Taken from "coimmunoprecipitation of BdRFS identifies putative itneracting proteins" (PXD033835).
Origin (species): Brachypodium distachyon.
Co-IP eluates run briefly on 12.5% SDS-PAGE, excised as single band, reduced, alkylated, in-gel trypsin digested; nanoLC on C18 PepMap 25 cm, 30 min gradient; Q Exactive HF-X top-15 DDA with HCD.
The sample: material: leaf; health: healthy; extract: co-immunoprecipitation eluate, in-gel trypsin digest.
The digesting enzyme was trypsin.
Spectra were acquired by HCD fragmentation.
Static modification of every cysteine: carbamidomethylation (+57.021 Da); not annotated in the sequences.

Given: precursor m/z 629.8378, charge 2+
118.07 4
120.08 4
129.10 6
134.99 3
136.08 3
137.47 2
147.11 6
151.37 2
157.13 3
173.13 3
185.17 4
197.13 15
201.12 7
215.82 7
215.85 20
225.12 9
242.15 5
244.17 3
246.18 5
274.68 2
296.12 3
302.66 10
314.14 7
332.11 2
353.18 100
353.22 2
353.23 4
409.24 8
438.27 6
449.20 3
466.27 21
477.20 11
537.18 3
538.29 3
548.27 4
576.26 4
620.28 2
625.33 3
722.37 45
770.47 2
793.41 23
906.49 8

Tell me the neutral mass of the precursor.
In daltons, 1257.661, from (m/z − 1.00728) × 2.

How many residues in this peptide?
Residue count: 11.

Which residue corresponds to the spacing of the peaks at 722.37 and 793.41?
Taking the difference yields 71.04, in agreement with alanine (A), residue mass 71.04.

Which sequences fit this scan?
(-17.03)-QIQLAPSEYVK
Match probability: 99%

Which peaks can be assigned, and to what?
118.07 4 unknown
120.08 4 unknown
129.10 6 y1-H2O
134.99 3 unknown
136.08 3 imm(Y)
137.47 2 unknown
147.11 6 y1
151.37 2 unknown
157.13 3 unknown
173.13 3 unknown
185.17 4 unknown
197.13 15 a2
201.12 7 unknown
215.82 7 unknown
215.85 20 unknown
225.12 9 b2
242.15 5 int. IQ
244.17 3 unknown
246.18 5 y2
274.68 2 unknown
296.12 3 unknown
302.66 10 unknown
314.14 7 int. PSE
332.11 2 unknown
353.18 100 b3
353.22 2 unknown
353.23 4 unknown
409.24 8 y3
438.27 6 a4
449.20 3 unknown
466.27 21 b4
477.20 11 int. PSEY
537.18 3 unknown
538.29 3 y4
548.27 4 unknown
576.26 4 int. PSEYV
620.28 2 unknown
625.33 3 unknown
722.37 45 y6
770.47 2 unknown
793.41 23 y7
906.49 8 y8

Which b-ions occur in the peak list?
b2, b3 and b4.

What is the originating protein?
Dirigent protein (LOC100826914, I1ITH7), residues 224 to 234.

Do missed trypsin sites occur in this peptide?
Missed sites: 0.

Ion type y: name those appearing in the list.
y1, y2, y3, y4, y6, y7 and y8.